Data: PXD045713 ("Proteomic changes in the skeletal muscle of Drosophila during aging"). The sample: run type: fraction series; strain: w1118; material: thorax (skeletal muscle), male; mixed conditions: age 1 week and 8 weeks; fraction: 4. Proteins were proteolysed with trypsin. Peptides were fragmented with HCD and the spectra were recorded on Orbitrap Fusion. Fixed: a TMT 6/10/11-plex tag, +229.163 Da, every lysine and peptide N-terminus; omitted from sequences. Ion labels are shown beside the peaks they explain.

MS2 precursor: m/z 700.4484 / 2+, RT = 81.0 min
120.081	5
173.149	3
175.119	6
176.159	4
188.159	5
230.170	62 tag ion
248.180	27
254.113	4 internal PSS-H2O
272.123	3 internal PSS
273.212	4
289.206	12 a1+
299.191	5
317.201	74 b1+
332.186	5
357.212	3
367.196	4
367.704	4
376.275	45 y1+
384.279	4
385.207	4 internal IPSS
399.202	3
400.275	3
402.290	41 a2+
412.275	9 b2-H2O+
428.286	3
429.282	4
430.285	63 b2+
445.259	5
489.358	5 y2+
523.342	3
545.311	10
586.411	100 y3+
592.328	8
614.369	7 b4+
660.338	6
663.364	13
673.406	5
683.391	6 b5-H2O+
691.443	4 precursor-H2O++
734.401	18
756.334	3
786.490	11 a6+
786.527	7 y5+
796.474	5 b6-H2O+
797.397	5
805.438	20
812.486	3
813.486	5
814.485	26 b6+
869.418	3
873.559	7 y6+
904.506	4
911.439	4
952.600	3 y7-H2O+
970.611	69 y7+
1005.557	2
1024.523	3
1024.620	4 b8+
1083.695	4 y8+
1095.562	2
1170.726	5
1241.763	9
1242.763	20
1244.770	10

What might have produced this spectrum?
SIPSSLPIK 99%

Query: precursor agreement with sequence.
Error -2.1 ppm vs. calculated m/z 700.4499.